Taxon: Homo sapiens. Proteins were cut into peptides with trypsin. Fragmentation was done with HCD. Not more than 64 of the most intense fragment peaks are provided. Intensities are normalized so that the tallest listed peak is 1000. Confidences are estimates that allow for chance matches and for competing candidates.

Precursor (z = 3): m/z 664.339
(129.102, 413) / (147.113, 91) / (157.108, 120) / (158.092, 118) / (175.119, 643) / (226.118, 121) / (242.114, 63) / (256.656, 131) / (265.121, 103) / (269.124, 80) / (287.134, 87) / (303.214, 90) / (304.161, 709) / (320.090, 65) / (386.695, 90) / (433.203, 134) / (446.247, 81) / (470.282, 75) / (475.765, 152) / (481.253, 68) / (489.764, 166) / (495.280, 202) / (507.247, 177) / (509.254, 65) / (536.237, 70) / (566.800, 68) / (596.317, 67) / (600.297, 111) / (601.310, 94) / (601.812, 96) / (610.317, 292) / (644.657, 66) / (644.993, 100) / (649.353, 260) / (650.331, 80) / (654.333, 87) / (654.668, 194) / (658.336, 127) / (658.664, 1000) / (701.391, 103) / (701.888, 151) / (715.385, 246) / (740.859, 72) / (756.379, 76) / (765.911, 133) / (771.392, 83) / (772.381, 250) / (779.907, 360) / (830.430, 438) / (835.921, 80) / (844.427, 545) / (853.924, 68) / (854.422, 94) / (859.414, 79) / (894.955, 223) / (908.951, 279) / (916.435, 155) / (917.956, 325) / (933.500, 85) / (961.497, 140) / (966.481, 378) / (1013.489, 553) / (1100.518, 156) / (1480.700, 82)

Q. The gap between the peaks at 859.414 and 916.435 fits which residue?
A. Peak-to-peak difference 57.021; matches glycine (G), residue mass 57.021.

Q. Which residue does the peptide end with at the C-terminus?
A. Arginine, written R.

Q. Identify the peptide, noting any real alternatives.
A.
1) RQARPGPQSPGSPLEEER	0.99

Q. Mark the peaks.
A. 175.119 is y1+ +R, 304.161 is y2+ +E, 433.203 is y3+ +E, 772.381 is y6+ +PLE, 386.695 is y6++, 859.414 is y7+ +S, 916.435 is y8+ +G, 1013.489 is y9+ +P, 507.247 is y9++, 1100.518 is y10+ +S, 853.924 is y16++, 917.956 is y17++ +Q, 256.656 is b4++, 446.247 is b8++, 489.764 is b9++ +S, 566.800 is b11++ +PG, 610.317 is b12++ +S, 715.385 is b14++ +PL, 779.907 is b15++ +E, 844.427 is b16++ +E, 908.951 is b17++ +E, 157.108 is y1-H2O+, 158.092 is y1-NH3+, 287.134 is y2-NH3+, 495.280 is b4-NH3+, 649.353 is b6-NH3+, 961.497 is b9-NH3+, 481.253 is b9-NH3++, 601.310 is b12-H2O++, 650.331 is b13-NH3++, 771.392 is b15-NH3++, 835.921 is b16-NH3++, 658.336 is p-H2O+++, 658.664 is p-NH3+++, 226.118 is internal PQ, 242.114 is internal SPG, 601.812 is b12-H2O++ isotope, 854.422 is y16++ isotope

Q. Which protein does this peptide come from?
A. Putative neutrophil cytosol factor 1B (NCF1B, A6NI72), residues 338 to 355; the same sequence is also encoded elsewhere (other genes: 2).

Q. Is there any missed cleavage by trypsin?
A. The count is 1, after R1.

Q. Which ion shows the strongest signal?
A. m/z 658.664 corresponds to p-NH3+++, i.e. the whole peptide after loss of ammonia.